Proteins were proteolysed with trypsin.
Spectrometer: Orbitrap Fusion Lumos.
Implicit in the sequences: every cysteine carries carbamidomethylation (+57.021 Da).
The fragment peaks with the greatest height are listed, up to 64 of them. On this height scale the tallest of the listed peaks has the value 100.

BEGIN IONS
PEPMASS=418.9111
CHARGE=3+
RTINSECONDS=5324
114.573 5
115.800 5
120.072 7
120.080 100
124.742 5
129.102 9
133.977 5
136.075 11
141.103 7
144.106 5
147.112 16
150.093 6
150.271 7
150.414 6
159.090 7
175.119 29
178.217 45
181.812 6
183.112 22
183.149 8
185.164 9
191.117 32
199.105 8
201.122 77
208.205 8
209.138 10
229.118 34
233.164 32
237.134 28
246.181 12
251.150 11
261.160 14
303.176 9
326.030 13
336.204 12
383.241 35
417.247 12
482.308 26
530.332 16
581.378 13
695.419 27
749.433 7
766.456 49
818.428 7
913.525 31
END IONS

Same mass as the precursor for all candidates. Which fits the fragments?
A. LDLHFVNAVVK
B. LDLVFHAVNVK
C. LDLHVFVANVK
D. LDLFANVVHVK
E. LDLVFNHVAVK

Option D.

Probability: 99%
Ion assignments:
y1+ 147.112
y2+ 246.181
y3+ 383.241
y4+ 482.308
y5+ 581.378
y6+ 695.419
y7+ 766.456
y8+ 913.525
b2+ 229.118
y1-H2O+ 129.102
y7-NH3+ 749.433
a2+ 201.122
int VH-CO 209.138
int LF-CO 233.164
int VH 237.134
int LF 261.160
int VVH 336.204
imm F 120.080